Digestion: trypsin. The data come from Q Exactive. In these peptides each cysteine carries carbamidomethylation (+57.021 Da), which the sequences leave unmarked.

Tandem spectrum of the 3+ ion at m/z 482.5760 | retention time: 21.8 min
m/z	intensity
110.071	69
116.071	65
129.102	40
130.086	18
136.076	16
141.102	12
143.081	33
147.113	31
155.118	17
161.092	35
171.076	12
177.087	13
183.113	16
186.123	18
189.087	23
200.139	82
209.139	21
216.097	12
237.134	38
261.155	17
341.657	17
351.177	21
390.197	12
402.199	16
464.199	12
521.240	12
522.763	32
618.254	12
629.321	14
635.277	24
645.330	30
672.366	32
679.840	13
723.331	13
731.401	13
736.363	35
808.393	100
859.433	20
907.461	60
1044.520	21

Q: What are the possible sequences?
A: STNVHVYSRPGASA (prob. 0.99)

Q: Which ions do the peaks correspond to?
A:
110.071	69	immonium H
116.071	65	?
129.102	40	?
130.086	18	?
136.076	16	immonium Y
141.102	12	?
143.081	33	?
147.113	31	?
155.118	17	?
161.092	35	a2
171.076	12	b2-H2O
177.087	13	y2
183.113	16	?
186.123	18	?
189.087	23	b2
200.139	82	?
209.139	21	int. VH-CO
216.097	12	int. TN
237.134	38	int. VH
261.155	17	?
341.657	17	?
351.177	21	int. NVH
390.197	12	?
402.199	16	b4
464.199	12	?
521.240	12	?
522.763	32	b9++
618.254	12	?
629.321	14	y12++
635.277	24	?
645.330	30	y7
672.366	32	?
679.840	13	y13++
723.331	13	?
731.401	13	?
736.363	35	?
808.393	100	y8
859.433	20	?
907.461	60	y9
1044.520	21	b9

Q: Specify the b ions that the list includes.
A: b2, b4 and b9.

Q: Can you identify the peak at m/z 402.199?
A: At m/z 402.199: b4, corresponding to the first 4 residues (STNV), charge 1+.